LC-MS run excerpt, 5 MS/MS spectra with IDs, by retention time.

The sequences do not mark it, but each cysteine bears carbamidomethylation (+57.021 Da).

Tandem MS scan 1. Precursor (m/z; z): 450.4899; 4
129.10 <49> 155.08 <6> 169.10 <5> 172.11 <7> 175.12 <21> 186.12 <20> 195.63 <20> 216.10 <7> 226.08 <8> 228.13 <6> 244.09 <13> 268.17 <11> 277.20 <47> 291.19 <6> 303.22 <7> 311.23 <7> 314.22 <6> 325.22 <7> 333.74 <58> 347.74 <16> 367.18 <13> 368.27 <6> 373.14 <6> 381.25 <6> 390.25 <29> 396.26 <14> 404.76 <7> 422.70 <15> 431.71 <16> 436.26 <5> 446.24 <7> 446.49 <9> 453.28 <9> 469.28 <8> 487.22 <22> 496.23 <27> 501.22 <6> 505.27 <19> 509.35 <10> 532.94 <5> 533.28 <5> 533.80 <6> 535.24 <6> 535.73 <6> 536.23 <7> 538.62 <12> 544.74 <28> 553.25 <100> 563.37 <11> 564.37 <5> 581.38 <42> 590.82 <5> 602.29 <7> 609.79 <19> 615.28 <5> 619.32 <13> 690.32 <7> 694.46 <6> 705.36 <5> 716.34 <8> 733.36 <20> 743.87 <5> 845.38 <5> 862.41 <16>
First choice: GKKPGIINEENNDSKR 0.99
Chemical formula: C74H127N25O27 | Precursor error: -1.6 ppm | Backbone bonds with an ion: 12 of 15 | Protein: Leucine-rich repeat-containing protein 49 (LRRC49, Q8IUZ0) | Precursor neutral mass: 1797.930 Da
Fragment matches:
129.10 <49>(?) 155.08 <6>(internal-PG) 169.10 <5>(y4+++) 172.11 <7>(?) 175.12 <21>(y1) 186.12 <20>(b2) 195.63 <20>(y3++) 216.10 <7>(internal-NE-CO) 226.08 <8>(internal-NE-H2O) 228.13 <6>(internal-IN) 244.09 <13>(internal-NE) 268.17 <11>(internal-PGI) 277.20 <47>(?) 291.19 <6>(b6++) 303.22 <7>(y2) 311.23 <7>(?) 314.22 <6>(b3) 325.22 <7>(?) 333.74 <58>(?) 347.74 <16>(b7++) 367.18 <13>(y6++) 368.27 <6>(?) 373.14 <6>(internal-NEE) 381.25 <6>(internal-PGII) 390.25 <29>(y3) 396.26 <14>(internal-KPGI) 404.76 <7>(b8++) 422.70 <15>(y7-H2O++) 431.71 <16>(y7++) 436.26 <5>(?) 446.24 <7>(parent-NH3++++) 446.49 <9>(parent-NH3++++ isotope) 453.28 <9>(?) 469.28 <8>(b9++) 487.22 <22>(y8-H2O++) 496.23 <27>(y8++) 501.22 <6>(?) 505.27 <19>(y4) 509.35 <10>(?) 532.94 <5>(?) 533.28 <5>(?) 533.80 <6>(b10++) 535.24 <6>(?) 535.73 <6>(?) 536.23 <7>(?) 538.62 <12>(y14+++) 544.74 <28>(y9-NH3++) 553.25 <100>(y9++) 563.37 <11>(b6-H2O) 564.37 <5>(?) 581.38 <42>(b6) 590.82 <5>(b11++) 602.29 <7>(y5-NH3) 609.79 <19>(y10++) 615.28 <5>(?) 619.32 <13>(y5) 690.32 <7>(?) 694.46 <6>(b7) 705.36 <5>(b13++) 716.34 <8>(y6-NH3) 733.36 <20>(y6) 743.87 <5>(?) 845.38 <5>(y7-NH3) 862.41 <16>(y7)

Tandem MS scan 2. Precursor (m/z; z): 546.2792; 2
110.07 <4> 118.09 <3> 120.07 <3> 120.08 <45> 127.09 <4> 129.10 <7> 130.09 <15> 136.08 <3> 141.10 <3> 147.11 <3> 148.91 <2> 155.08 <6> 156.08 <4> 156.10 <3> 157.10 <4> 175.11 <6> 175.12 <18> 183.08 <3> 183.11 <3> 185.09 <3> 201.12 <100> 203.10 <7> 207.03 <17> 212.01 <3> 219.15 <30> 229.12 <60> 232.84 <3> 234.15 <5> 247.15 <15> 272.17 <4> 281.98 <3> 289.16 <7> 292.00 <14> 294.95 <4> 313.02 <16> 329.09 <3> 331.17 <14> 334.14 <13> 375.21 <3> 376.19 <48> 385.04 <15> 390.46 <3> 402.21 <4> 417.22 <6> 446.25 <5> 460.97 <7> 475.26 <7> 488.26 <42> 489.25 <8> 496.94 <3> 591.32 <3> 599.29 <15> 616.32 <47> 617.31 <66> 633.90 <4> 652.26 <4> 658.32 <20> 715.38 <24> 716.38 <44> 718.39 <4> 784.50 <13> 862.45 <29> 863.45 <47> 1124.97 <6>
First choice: DIFVQ[Deamidated]AQNR 0.99
Chemical formula: C47H74N14O16 | Precursor error: +2.9 ppm | Backbone bonds with an ion: 7 of 8 | Protein: Protein FAM234B (FAM234B, A2RU67) | Precursor neutral mass: 1090.544 Da
Fragment matches:
110.07 <4>(?) 118.09 <3>(?) 120.07 <3>(?) 120.08 <45>(immonium F) 127.09 <4>(?) 129.10 <7>(?) 130.09 <15>(?) 136.08 <3>(?) 141.10 <3>(?) 147.11 <3>(?) 148.91 <2>(?) 155.08 <6>(?) 156.08 <4>(?) 156.10 <3>(?) 157.10 <4>(?) 175.11 <6>(?) 175.12 <18>(y1) 183.08 <3>(?) 183.11 <3>(?) 185.09 <3>(?) 201.12 <100>(a2) 203.10 <7>(?) 207.03 <17>(?) 212.01 <3>(?) 219.15 <30>(internal-FV-CO) 229.12 <60>(b2) 232.84 <3>(?) 234.15 <5>(?) 247.15 <15>(internal-FV) 272.17 <4>(?) 281.98 <3>(?) 289.16 <7>(y2) 292.00 <14>(?) 294.95 <4>(?) 313.02 <16>(?) 329.09 <3>(?) 331.17 <14>(?) 334.14 <13>(?) 375.21 <3>(?) 376.19 <48>(b3) 385.04 <15>(?) 390.46 <3>(?) 402.21 <4>(?) 417.22 <6>(y3) 446.25 <5>(?) 460.97 <7>(?) 475.26 <7>(b4) 488.26 <42>(y4) 489.25 <8>(?) 496.94 <3>(?) 591.32 <3>(?) 599.29 <15>(?) 616.32 <47>(?) 617.31 <66>(y5) 633.90 <4>(?) 652.26 <4>(?) 658.32 <20>(b6-NH3) 715.38 <24>(?) 716.38 <44>(y6) 718.39 <4>(?) 784.50 <13>(?) 862.45 <29>(?) 863.45 <47>(y7) 1124.97 <6>(?)

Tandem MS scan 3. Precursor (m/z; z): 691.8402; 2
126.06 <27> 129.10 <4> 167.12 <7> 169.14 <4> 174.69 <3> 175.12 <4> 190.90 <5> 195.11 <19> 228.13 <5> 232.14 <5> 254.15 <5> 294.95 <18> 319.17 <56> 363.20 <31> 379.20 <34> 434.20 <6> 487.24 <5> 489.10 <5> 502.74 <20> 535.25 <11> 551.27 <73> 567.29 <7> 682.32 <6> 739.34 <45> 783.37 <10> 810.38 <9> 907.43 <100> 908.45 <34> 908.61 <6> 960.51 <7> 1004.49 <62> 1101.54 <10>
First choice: [Gln->pyro-Glu]-QAVPPPAGFTDSGR 0.99
Chemical formula: C61H91N17O20 | Precursor error: +2.3 ppm | Backbone bonds with an ion: 11 of 13 | Protein: Tubulin polyglutamylase complex subunit 1 (TPGS1, Q6ZTW0) | Precursor neutral mass: 1381.666 Da
Fragment matches:
126.06 <27>(?) 129.10 <4>(?) 167.12 <7>(internal-PP-CO) 169.14 <4>(?) 174.69 <3>(?) 175.12 <4>(y1) 190.90 <5>(?) 195.11 <19>(internal-PP) 228.13 <5>(?) 232.14 <5>(y2) 254.15 <5>(a3) 294.95 <18>(?) 319.17 <56>(y3) 363.20 <31>(internal-PPPA) 379.20 <34>(b4) 434.20 <6>(y4) 487.24 <5>(?) 489.10 <5>(?) 502.74 <20>(y10++) 535.25 <11>(y5) 551.27 <73>(y11++) 567.29 <7>(internal-PPPAGF) 682.32 <6>(y6) 739.34 <45>(y7) 783.37 <10>(?) 810.38 <9>(y8) 907.43 <100>(y9) 908.45 <34>(?) 908.61 <6>(?) 960.51 <7>(?) 1004.49 <62>(y10) 1101.54 <10>(y11)

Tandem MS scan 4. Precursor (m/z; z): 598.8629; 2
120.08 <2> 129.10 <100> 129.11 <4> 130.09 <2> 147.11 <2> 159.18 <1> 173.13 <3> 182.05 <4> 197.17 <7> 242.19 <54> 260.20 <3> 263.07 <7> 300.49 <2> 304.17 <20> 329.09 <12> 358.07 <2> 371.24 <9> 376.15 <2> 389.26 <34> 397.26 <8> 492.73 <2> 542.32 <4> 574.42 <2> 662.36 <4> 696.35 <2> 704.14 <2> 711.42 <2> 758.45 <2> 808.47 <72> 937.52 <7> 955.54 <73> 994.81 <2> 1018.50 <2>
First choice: IKFPNSLHLK 0.99
Chemical formula: C57H93N15O13 | Precursor error: +2.9 ppm | Backbone bonds with an ion: 7 of 9 | Protein: Leucine-rich repeat-containing protein 49 (LRRC49, Q8IUZ0) | Precursor neutral mass: 1195.711 Da
Fragment matches:
120.08 <2>(immonium F) 129.10 <100>(y1-H2O) 129.11 <4>(?) 130.09 <2>(y1-NH3) 147.11 <2>(y1) 159.18 <1>(?) 173.13 <3>(?) 182.05 <4>(?) 197.17 <7>(?) 242.19 <54>(b2) 260.20 <3>(y2) 263.07 <7>(?) 300.49 <2>(?) 304.17 <20>(?) 329.09 <12>(?) 358.07 <2>(?) 371.24 <9>(b3-H2O) 376.15 <2>(?) 389.26 <34>(b3) 397.26 <8>(y3) 492.73 <2>(?) 542.32 <4>(y9++) 574.42 <2>(?) 662.36 <4>(internal-PNSLHL) 696.35 <2>(?) 704.14 <2>(?) 711.42 <2>(y6) 758.45 <2>(?) 808.47 <72>(y7) 937.52 <7>(b8) 955.54 <73>(y8) 994.81 <2>(?) 1018.50 <2>(?)

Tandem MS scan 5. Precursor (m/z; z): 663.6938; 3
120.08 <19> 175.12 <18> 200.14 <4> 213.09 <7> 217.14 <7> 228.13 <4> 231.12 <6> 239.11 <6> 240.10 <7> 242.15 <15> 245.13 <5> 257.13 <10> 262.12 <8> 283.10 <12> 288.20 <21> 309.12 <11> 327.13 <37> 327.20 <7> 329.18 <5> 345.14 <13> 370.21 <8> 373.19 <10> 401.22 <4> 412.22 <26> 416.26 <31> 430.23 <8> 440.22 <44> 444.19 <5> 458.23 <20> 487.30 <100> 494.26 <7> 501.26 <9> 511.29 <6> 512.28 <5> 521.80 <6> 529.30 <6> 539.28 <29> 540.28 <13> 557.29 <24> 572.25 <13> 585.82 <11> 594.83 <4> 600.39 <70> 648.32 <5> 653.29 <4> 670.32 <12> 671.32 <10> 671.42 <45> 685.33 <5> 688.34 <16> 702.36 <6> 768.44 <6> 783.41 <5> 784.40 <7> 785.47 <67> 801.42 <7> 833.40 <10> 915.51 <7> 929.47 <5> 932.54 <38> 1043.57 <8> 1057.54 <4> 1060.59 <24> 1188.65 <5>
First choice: ETNLVMLQQFNALAQLR 0.99
Chemical formula: C87H145N25O26S | Precursor error: +4.1 ppm | Backbone bonds with an ion: 14 of 16 | Protein: Leucine-rich repeat-containing protein 49 (LRRC49, Q8IUZ0) | Precursor neutral mass: 1988.060 Da
Fragment matches:
120.08 <19>(immonium F) 175.12 <18>(y1) 200.14 <4>(internal-NL-CO) 213.09 <7>(b2-H2O) 217.14 <7>(internal-ML-CO) 228.13 <4>(internal-NL) 231.12 <6>(internal-VM) 239.11 <6>(?) 240.10 <7>(?) 242.15 <15>(internal-LQ) 245.13 <5>(internal-ML) 257.13 <10>(internal-QQ) 262.12 <8>(internal-FN) 283.10 <12>(?) 288.20 <21>(y2) 309.12 <11>(?) 327.13 <37>(b3-H2O) 327.20 <7>(internal-NLV) 329.18 <5>(internal-TNL) 345.14 <13>(b3) 370.21 <8>(internal-LQQ) 373.19 <10>(internal-MLQ) 401.22 <4>(?) 412.22 <26>(?) 416.26 <31>(y3) 430.23 <8>(a4) 440.22 <44>(b4-H2O) 444.19 <5>(?) 458.23 <20>(b4) 487.30 <100>(y4) 494.26 <7>(?) 501.26 <9>(?) 511.29 <6>(?) 512.28 <5>(?) 521.80 <6>(?) 529.30 <6>(a5) 539.28 <29>(b5-H2O) 540.28 <13>(?) 557.29 <24>(b5) 572.25 <13>(?) 585.82 <11>(?) 594.83 <4>(y10++) 600.39 <70>(y5) 648.32 <5>(?) 653.29 <4>(?) 670.32 <12>(b6-H2O) 671.32 <10>(b6-NH3) 671.42 <45>(y6) 685.33 <5>(?) 688.34 <16>(b6) 702.36 <6>(?) 768.44 <6>(y7-NH3) 783.41 <5>(b7-H2O) 784.40 <7>(b7-NH3) 785.47 <67>(y7) 801.42 <7>(b7) 833.40 <10>(?) 915.51 <7>(y8-NH3) 929.47 <5>(b8) 932.54 <38>(y8) 1043.57 <8>(y9-NH3) 1057.54 <4>(b9) 1060.59 <24>(y9) 1188.65 <5>(y10)

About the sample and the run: Source organism: Homo sapiens. Proteins were cut into peptides with trypsin. Precursors were fragmented using HCD.